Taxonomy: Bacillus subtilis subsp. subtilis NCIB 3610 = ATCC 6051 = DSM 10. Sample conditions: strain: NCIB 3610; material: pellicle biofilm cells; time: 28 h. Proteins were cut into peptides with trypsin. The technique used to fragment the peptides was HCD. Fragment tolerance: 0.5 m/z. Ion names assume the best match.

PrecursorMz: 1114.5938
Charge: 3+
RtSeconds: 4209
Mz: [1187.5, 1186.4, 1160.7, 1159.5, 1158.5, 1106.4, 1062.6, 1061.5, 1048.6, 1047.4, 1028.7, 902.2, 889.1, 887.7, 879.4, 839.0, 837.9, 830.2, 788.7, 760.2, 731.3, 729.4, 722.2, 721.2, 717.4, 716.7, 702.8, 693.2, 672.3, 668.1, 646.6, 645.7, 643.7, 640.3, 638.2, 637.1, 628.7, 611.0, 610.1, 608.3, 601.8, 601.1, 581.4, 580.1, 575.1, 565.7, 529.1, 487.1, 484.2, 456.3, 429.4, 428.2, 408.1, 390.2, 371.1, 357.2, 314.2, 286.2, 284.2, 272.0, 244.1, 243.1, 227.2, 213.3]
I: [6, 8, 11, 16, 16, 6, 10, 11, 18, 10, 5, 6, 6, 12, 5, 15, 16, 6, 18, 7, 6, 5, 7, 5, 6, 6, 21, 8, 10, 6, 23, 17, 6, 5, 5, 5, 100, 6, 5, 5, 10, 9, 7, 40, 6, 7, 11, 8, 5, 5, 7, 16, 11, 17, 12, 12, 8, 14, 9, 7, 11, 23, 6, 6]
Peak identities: 408.1 y3+ +C(cam)TK, 608.3 y5+ +SL, 721.2 y6+ +L, 1061.5 y10+, 1158.5 y11+ +P, 580.1 y11++, 628.7 y12++ +P, 243.1 b2+ +IE, 390.2 b3+ +F, 487.1 b4+ +P, 760.2 b7+ +GTD, 1047.4 b10+ +STV, 788.7 b16++, 837.9 b17++ +V, 887.7 b18++ +V
What it could be:
1. IEFPGTDSTVTAALGDVVLLSPPPSGVLSLC(cam)TK: 90%
Modifications: carbamidomethylation on C31
Calculated monoisotopic mass: 3340.7476 Da
Intensity explained: 41%
Bonds covered: 14 of 32
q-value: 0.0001
Organism: Bacillus subtilis